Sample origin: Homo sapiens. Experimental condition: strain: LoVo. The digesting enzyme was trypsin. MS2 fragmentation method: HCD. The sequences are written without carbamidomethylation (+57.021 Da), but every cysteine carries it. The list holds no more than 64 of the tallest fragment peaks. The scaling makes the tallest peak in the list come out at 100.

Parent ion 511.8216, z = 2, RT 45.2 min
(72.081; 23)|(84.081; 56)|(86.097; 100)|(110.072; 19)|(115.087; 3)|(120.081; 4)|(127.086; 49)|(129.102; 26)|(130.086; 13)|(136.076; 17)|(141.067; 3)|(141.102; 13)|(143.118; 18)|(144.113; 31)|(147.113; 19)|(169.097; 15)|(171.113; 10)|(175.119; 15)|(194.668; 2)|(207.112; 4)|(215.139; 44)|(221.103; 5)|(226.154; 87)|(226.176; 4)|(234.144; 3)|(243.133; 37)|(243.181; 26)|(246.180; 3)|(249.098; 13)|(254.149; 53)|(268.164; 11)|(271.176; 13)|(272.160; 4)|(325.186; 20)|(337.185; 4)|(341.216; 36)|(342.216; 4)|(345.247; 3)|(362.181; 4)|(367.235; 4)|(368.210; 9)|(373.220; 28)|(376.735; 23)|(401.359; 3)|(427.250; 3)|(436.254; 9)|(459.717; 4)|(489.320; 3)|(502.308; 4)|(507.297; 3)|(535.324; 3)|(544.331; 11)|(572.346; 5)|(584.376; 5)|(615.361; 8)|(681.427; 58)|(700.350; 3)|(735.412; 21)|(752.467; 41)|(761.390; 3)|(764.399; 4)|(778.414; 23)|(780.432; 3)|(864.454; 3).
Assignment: [Carbamyl]-KVAPAPAVVK
Match probability: 90%
Alternative assignments: K[Carbamyl]VAPAPAVVK 5%
Modified residues: carbamylation on the N-terminus; Elemental formula: C47H83N13O12; Monoisotopic mass: 1021.6284 Da; Precursor mass error: +0.2 ppm; Explained intensity: 44%; Bonds covered: 6 of 9; Protein match: Large ribosomal subunit protein eL8 (RPL7A, P62424); Residues: 11-20; Organism: Homo sapiens; Neutral mass: 1021.629 Da; Stretches of unproven order: K1-V2, A5-A7
Peak assignments (top candidate): 147.113 y1, 246.180 y2, 345.247 y3, 584.376 y6, 681.427 y7, 341.216 y7^2, 752.467 y8, 376.735 y8^2, 271.176 b2, 342.216 b3, 129.102 y1-H2O, 130.086 y1-NH3, 254.149 b2-NH3, 325.186 b3-NH3, 144.113 a1, 243.181 a2, 268.164 int(VAP), 337.185 int(APAP), 367.235 int(PAVV), 436.254 int(PAPAV), 535.324 int(PAPAVV), 72.081 imm(V), 84.081 imm(K-NH3)